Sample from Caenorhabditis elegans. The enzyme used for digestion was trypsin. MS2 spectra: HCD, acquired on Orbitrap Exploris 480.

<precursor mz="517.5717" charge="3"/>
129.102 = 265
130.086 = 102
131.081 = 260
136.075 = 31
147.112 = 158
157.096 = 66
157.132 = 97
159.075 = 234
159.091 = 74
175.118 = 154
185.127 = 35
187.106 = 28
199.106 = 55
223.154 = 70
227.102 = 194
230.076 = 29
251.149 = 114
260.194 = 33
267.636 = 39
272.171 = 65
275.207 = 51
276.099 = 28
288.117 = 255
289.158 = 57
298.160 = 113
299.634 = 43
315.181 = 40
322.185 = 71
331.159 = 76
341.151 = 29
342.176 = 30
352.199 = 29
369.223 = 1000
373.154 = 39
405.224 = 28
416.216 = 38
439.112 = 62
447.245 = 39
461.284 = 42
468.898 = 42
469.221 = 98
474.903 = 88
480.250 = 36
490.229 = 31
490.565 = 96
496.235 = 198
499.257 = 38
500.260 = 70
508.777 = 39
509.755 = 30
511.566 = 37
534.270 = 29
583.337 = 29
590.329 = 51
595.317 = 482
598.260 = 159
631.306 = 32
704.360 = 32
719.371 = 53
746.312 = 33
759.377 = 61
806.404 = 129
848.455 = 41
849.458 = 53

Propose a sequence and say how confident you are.
HLAM(ox)EM(ox)SEEWKK
Conf.: 99%

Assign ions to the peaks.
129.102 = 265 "y1-H2O"
130.086 = 102 "y1-NH3"
131.081 = 260 "?"
136.075 = 31 "?"
147.112 = 158 "y1"
157.096 = 66 "?"
157.132 = 97 "?"
159.075 = 234 "?"
159.091 = 74 "immonium W"
175.118 = 154 "?"
185.127 = 35 "?"
187.106 = 28 "?"
199.106 = 55 "?"
223.154 = 70 "a2"
227.102 = 194 "?"
230.076 = 29 "?"
251.149 = 114 "b2"
260.194 = 33 "?"
267.636 = 39 "?"
272.171 = 65 "?"
275.207 = 51 "y2"
276.099 = 28 "?"
288.117 = 255 "?"
289.158 = 57 "?"
298.160 = 113 "?"
299.634 = 43 "b5^2"
315.181 = 40 "?"
322.185 = 71 "b3"
331.159 = 76 "?"
341.151 = 29 "?"
342.176 = 30 "?"
352.199 = 29 "?"
369.223 = 1000 "?"
373.154 = 39 "b6^2"
405.224 = 28 "b4-CH4SO"
416.216 = 38 "?"
439.112 = 62 "?"
447.245 = 39 "?"
461.284 = 42 "y3"
468.898 = 42 "?"
469.221 = 98 "b4"
474.903 = 88 "?"
480.250 = 36 "?"
490.229 = 31 "?"
490.565 = 96 "?"
496.235 = 198 "parent-CH4SO^3"
499.257 = 38 "?"
500.260 = 70 "?"
508.777 = 39 "?"
509.755 = 30 "?"
511.566 = 37 "parent-H2O^3"
534.270 = 29 "?"
583.337 = 29 "?"
590.329 = 51 "y4"
595.317 = 482 "?"
598.260 = 159 "b5"
631.306 = 32 "?"
704.360 = 32 "?"
719.371 = 53 "y5"
746.312 = 33 "?"
759.377 = 61 "?"
806.404 = 129 "y6"
848.455 = 41 "?"
849.458 = 53 "?"